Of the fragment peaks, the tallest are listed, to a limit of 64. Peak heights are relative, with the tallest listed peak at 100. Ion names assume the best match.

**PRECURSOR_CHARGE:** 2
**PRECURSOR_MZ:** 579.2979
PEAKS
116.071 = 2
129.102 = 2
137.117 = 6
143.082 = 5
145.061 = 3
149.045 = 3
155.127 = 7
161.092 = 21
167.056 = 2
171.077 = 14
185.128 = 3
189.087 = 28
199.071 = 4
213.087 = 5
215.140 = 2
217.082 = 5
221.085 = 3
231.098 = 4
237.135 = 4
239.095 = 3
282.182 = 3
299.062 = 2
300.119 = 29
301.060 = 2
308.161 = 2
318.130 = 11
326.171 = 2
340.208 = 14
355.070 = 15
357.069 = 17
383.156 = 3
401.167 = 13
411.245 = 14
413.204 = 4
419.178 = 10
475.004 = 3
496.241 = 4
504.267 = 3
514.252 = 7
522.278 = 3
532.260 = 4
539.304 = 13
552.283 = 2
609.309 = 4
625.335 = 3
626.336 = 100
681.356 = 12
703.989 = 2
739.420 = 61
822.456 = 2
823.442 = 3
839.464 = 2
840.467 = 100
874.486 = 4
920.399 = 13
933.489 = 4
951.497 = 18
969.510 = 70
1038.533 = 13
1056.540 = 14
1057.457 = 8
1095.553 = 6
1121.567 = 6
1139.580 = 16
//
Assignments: y1 +K[+8.0142] = 155.127, y3 +GQ = 340.208, y4 +A = 411.245, y5 +Q = 539.304, y6 +S = 626.336, y7 +L = 739.420, y8 +T = 840.467, y9 +E = 969.510, y10 +S = 1056.540, b2 +TS = 189.087, b3 +E = 318.130, b4 +T = 419.178, b5 +L = 532.260, y1-H2O = 137.117, y5-NH3 = 522.278, y6-NH3 = 609.309, y8-H2O = 822.456, y8-NH3 = 823.442, y9-H2O = 951.497, y10-H2O = 1038.533, b2-H2O = 171.077, b3-H2O = 300.119, b4-H2O = 401.167, b5-H2O = 514.252, a2 = 161.092, a5 = 504.267, internal SE-H2O = 199.071, internal ET-H2O = 213.087, internal TL = 215.140, internal SE = 217.082, internal ET = 231.098
Sequence: TSETLSQAGQK[+8.0142]
Conf.: 0.99
Molecular formula: C40[13C]6H80N12[15N]2O20; Calculated mass: 1156.5815 Da; Share of listed intensity explained: 78%; Bonds covered: 9 of 10; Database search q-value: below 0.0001; Organism: Homo sapiens; Observed mass: 1156.581 Da

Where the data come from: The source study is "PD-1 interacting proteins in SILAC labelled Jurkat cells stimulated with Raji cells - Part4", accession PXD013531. This sample is of Homo sapiens origin. The study identifies proteins that interact with PD-1 in Jurkat T cells expressing Twin-Strep-tagged PD-1 after contact with SILAC heavy-labelled Raji B cells, expressing or lacking PD-L1, that present the superantigen SEE. Cells were analysed before stimulation and after 2 min of stimulation, in three independent replicates. Experimental condition: strain: Jurkat T cells with heavy-labelled Raji B cells; material: PD-1-OST affinity-purified complexes from cell lysate; extract: Strep-Tactin affinity purification. The protein sample was treated with trypsin for digestion. The mass spectrometer used for acquisition was Orbitrap Fusion Lumos. These are deconvoluted peaks, so an ion of higher charge, the precursor included, can appear at its 1+ m/z.